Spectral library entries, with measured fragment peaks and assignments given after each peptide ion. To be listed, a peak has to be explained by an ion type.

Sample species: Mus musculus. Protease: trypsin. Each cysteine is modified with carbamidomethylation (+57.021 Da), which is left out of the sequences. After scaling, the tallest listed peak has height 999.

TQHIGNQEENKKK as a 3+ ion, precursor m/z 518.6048
110.071 639 imm H
129.102 999 y1-H2O
147.113 320 y1
213.086 229 b2-NH3
230.113 518 b2
275.204 239 y2
367.170 512 b3
390.188 261 b7++
537.776 287 y9++
594.321 425 y10++
646.384 289 y5
662.850 847 y11++
1074.552 369 y9
Reliability: firm